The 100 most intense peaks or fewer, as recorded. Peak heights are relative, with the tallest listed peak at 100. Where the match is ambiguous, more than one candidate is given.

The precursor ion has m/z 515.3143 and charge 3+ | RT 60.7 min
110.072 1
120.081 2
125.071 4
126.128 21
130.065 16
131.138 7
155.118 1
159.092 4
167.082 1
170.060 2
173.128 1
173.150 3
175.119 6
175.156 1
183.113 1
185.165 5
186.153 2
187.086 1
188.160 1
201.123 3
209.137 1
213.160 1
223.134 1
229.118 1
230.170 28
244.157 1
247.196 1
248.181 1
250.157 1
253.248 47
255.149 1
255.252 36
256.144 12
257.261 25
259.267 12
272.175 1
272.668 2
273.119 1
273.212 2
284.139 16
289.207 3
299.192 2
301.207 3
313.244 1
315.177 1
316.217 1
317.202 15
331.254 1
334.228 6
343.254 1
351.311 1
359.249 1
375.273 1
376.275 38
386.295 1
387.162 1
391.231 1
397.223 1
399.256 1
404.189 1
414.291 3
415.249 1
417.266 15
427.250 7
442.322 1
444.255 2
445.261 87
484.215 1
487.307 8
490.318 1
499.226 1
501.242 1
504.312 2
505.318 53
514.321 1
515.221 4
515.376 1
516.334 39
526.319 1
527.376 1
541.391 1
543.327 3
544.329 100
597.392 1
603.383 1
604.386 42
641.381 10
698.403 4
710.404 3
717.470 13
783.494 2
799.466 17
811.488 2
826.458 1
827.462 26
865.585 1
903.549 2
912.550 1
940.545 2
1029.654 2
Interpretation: (tmt)-SQVPWLVEK(tmt)
Match probability: 99%
Next best: none
Mods: a TMT 6/10/11-plex tag on the N-terminus and a TMT 6/10/11-plex tag on K9
Elemental formula: C67[13C]8H120N14[15N]2O18
Theoretical neutral mass: 1542.9176 Da
Mass error: +2.3 ppm
Share of listed intensity explained: 66%
Measured neutral mass: 1542.921 Da
Residues the ladder does not order: none
Marked peaks: {"376.275": "y1+", "505.318": "y2+", "604.386": "y3+", "717.470": "y4+", "903.549": "y5+", "317.202": "b1+", "445.261": "b2+", "544.329": "b3+", "641.381": "b4+", "827.462": "b5+", "940.545": "b6+", "359.249": "y1-NH3+", "487.307": "y2-H2O+", "244.157": "y2-H2O++", "427.250": "b2-H2O+", "526.319": "b3-H2O+", "289.207": "a1+", "417.266": "a2+", "799.466": "a5+", "912.550": "a6+", "185.165": "int. LV-CO", "201.123": "int. VE-CO", "213.160": "int. LV", "229.118": "int. VE", "256.144": "int. PW-CO", "284.139": "int. PW", "397.223": "int. PWL", "159.092": "imm W", "230.170": "whole tag", "126.128": "reporter", "131.138": "reporter"}

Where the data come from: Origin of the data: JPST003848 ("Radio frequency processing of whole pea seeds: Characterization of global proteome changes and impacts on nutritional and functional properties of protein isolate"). Species of origin: Lathyrus oleraceus subsp. oleraceus. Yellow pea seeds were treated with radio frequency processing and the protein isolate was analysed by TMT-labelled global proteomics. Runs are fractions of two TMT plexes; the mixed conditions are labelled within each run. Experimental condition: material: seed protein isolate. Digestion: trypsin. Data were collected on Q Exactive.